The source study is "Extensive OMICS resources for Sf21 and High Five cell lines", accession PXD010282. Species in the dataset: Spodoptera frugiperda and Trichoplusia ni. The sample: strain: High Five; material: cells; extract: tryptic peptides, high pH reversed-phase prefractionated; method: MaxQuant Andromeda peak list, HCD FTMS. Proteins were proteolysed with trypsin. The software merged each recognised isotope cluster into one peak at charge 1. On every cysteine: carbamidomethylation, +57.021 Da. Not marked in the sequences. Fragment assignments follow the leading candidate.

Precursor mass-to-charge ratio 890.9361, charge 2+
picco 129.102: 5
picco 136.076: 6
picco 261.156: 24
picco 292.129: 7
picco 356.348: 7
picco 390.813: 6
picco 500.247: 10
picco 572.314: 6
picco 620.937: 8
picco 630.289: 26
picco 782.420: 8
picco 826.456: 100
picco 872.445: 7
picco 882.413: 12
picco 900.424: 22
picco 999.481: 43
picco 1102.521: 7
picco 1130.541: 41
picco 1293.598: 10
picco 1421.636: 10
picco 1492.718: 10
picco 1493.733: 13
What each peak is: 261.156 (y2 +NK); 630.289 (b6); 900.424 (b9 +GVN); 999.481 (b10 +V); 500.247 (b10 2+); 1130.541 (b11 +M); 1293.598 (b12 +Y); 1421.636 (b13 +Q); 129.102 (y1-H2O); 882.413 (parent-NH3 2+); 292.129 (int. YQ); 136.076 (imm Y)
Likeliest peptide: ERASADGVNVMYQVNK
How sure: highly likely
Close rivals: none
Precursor mass error: +0.1 ppm | Explained intensity: 55% | Bond coverage: 7 of 15 | Protein: Adenosine kinase (LOC113503681, A0A7E5WMF2) | Residues: 129-144 | Taxon: Trichoplusia ni